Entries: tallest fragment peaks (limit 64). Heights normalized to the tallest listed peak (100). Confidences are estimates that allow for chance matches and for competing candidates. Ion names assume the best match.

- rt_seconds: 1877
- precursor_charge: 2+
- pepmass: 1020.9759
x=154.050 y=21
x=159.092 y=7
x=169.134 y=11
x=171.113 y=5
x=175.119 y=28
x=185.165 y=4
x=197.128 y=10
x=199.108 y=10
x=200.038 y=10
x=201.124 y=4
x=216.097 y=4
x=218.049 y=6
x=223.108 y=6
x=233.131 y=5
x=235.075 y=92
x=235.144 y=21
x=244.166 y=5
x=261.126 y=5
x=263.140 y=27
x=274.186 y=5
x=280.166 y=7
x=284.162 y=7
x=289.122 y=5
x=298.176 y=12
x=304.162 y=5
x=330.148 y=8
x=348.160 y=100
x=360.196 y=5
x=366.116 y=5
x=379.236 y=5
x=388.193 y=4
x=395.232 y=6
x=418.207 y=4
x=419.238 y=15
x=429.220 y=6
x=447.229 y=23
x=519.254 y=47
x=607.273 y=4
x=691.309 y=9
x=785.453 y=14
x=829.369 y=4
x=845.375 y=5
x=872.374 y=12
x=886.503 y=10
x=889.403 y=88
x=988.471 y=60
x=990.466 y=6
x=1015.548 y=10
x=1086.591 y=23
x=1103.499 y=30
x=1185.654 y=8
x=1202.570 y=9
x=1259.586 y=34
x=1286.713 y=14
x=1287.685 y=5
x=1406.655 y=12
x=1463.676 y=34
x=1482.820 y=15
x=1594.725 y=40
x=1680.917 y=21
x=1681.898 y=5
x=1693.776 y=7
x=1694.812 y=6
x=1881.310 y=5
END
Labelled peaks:
- y1 +R, 175.119
- y2 +E, 304.162
- y3 +N, 418.207
- y4 +T, 519.254
- y6 +GD, 691.309
- y8 +PT, 889.403
- y9 +V, 988.471
- y10 +D, 1103.499
- y11 +V, 1202.570
- y12 +G, 1259.586
- y13 +F, 1406.655
- y14 +G, 1463.676
- y15 +M, 1594.725
- y16 +V, 1693.776
- b2 +SM[Oxidation], 235.075
- b3 +L, 348.160
- b4 +V, 447.229
- y8-NH3, 872.374
- b3-CH4SO, 284.162
- b3-H2O, 330.148
- b4-H2O, 429.220
- int. VP-CO, 169.134
- int. PT-CO, 171.113
- int. VP, 197.128
- int. PT, 199.108
- int. TN, 216.097
- int. M[Oxidation]L-CO, 233.131
- int. M[Oxidation]L, 261.126
- int. VPT-H2O, 280.166
- int. VPT, 298.176
- int. M[Oxidation]LV, 360.196
Sequence: SM[Oxidation]LVMGFGVDVPTGDTNER
Confidence in the match: 99%
Formula: C85H137N23O31S2; Calculated mass: 2039.9292 Da; Bond coverage: 15 of 18; Protein: Transporter (NITMOv2_1616, A0A0K2GAS0); Protein's organism: Nitrospira moscoviensis; Order not fixed by the main ion series: S1-M2, P12-T13, G14-D15

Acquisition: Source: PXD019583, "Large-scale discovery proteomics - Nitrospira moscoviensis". Sample origin: Nitrospira moscoviensis. Conditions of this sample: strain: M-1; genome: NZ_CP011801.1; material: cells; medium: NOB mineral salts medium with nitrite; setting: membrane bioreactor, steady state; extract: membrane protein fraction (DDM solubilised). The sample was digested using trypsin. The instrument was Q Exactive.